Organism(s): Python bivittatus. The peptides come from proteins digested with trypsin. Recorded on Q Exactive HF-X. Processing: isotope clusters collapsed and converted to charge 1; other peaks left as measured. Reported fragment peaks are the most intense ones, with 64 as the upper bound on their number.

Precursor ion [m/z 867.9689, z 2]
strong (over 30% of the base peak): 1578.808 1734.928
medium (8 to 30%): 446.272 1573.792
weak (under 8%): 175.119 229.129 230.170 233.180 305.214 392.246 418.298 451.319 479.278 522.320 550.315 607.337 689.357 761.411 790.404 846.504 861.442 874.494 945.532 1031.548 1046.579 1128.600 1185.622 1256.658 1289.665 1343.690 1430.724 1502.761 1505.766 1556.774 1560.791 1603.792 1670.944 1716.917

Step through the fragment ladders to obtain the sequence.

Charge 2+ and m/z 867.9689 put the neutral mass of the precursor at 1733.923 Da.

y fragments, read from the C-terminus, starting with one water and one proton (19.018):
y1 175.119: +156.101 = R
y ion 446.272: +271.153 = unidentified residues
y ion 689.357: +243.085 = tentatively D + Q, or E + N, or G + W, order unknown
y ion 790.404: +101.047 = T
y ion 861.442: +71.038 = A
y ion 1031.548: +170.106 = tentatively A + V, or G + L/I, order unknown
y ion 1128.600: +97.052 = P
y ion 1185.622: +57.022 = G
y ion 1256.658: +71.036 = A
y ion 1343.690: +87.032 = S
Subtracting the last y ion from MH+: 391.24 = S with the terminal +304.21

The b ions, taken from the N-terminus, build up from a proton (1.007):
b1 392.246: +391.239 = S with the terminal +304.21
b2 479.278: +87.032 = S
b3 550.315: +71.037 = A
b4 607.337: +57.022 = G
b6 761.411: +154.074 = tentatively G + P, order unknown
b7 874.494: +113.083 = L/I
b8 945.532: +71.038 = A
b9 1046.579: +101.047 = T
b ion 1289.665: +243.086 = tentatively D + Q, or E + N, or G + W, order unknown

Across the two ladders, b 761.411 to the complement of y 1031.548: 57.02 = G

From these steps alone: [+304.2071]-SSAGPGLAT(243.086 Da)(271.153 Da)R. Any L could be I.

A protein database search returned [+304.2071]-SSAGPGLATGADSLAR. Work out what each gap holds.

243.086 = GAD (calculated 243.086)
271.153 = SLA (calculated 271.153)
The whole peptide comes to 1733.923 Da, against 1733.923 measured.

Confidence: 0.99
Peak identities: y1 = 175.119; y2-NH3 = 229.129; tag ion = 305.214; b1 = 392.246; y4 = 446.272; b2 = 479.278; a3 = 522.320; b3 = 550.315; b4 = 607.337; y7 = 689.357; b6 = 761.411; y8 = 790.404; a7 = 846.504; y9 = 861.442; b7 = 874.494; b8 = 945.532; y11 = 1031.548; b9 = 1046.579; y12 = 1128.600; y13 = 1185.622; y14 = 1256.658; b12 = 1289.665; y15 = 1343.690; precursor = 1734.928